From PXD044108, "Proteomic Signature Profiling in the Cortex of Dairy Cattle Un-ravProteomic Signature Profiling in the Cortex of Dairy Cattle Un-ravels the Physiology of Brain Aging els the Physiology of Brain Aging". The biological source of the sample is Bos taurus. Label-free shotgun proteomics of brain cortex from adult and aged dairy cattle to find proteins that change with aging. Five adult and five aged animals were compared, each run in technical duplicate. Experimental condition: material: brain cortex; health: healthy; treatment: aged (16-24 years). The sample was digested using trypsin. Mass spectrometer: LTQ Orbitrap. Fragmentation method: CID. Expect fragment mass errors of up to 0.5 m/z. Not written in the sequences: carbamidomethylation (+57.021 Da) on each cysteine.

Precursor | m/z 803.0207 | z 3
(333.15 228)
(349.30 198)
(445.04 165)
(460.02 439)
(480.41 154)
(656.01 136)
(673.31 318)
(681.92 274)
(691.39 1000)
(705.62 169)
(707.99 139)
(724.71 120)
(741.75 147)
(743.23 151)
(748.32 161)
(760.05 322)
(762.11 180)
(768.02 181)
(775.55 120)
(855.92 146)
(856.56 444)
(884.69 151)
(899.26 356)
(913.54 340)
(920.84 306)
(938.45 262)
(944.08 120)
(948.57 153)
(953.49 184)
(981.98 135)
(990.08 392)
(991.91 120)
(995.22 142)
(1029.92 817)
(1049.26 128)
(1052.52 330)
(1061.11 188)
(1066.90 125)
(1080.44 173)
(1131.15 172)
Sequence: TGQTDPFLGMMMALGGGMDFDSK
Probability correct: 60%
Alternatives: none
Ion assignments: y3 +DSK at 349.30, y8 at 856.56, y9 +G at 913.54, y20^2 at 1061.11, b12^2 at 656.01, b13^2 +A at 691.39, b14^2 +L at 748.32, b18^2 at 899.26, b20^2 +DF at 1029.92, b22^2 +DS at 1131.15, y18-18^2 at 944.08